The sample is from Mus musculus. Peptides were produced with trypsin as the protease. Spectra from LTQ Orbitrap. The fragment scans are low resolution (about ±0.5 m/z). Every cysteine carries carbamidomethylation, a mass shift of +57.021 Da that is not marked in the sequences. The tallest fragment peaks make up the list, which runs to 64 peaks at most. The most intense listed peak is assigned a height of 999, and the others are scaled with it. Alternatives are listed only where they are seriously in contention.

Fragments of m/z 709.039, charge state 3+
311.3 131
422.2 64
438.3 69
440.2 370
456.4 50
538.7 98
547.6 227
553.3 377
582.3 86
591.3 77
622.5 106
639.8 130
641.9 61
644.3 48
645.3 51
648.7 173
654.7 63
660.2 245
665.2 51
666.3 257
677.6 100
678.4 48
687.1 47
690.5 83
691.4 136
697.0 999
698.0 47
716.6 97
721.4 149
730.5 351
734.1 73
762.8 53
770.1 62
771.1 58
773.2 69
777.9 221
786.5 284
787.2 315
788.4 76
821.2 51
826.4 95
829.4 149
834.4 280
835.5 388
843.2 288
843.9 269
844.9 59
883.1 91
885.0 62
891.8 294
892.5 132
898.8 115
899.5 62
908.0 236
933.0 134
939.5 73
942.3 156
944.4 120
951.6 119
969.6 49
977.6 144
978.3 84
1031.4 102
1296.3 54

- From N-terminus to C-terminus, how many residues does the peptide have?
  The peptide is 20 residues long.

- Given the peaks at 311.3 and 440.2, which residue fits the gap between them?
  The two peaks differ by 128.9; this matches glutamate (E), residue mass 129.0.

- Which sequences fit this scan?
  AGTLIMALHDASDYLLESAK[Label:13C(6)]
Reliability: confident, 99%
Other candidates: none

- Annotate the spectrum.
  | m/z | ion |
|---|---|
| 311.3 | y3 |
| 422.2 | y4-H2O |
| 438.3 | b5-H2O |
| 440.2 | y4 |
| 456.4 | b5 |
| 538.7 | b11-H2O++ |
| 553.3 | y5 |
| 582.3 | b12-H2O++ |
| 591.3 | b12++ |
| 639.8 | b13-H2O++ |
| 648.7 | b13++ |
| 666.3 | y6 |
| 677.6 | y12++ |
| 721.4 | b14-H2O++ |
| 730.5 | b14++ |
| 770.1 | y14++ |
| 777.9 | b15-H2O++ |
| 787.2 | b15++ |
| 826.4 | y15-H2O++ |
| 829.4 | y7 |
| 834.4 | b16-H2O++ |
| 835.5 | y15++ |
| 843.9 | b16++ |
| 883.1 | y16-H2O++ |
| 891.8 | y16++ |
| 908.0 | b17++ |
| 939.5 | y17-H2O++ |
| 944.4 | y8 |
| 951.6 | b18++ |
| 1031.4 | y9 |

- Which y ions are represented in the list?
  y3, y4, y5, y6, y7, y8, y9, y12, y14, y15 and y16.

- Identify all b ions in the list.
  b5, b12, b13, b14, b15, b16, b17 and b18.

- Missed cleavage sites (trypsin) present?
  None.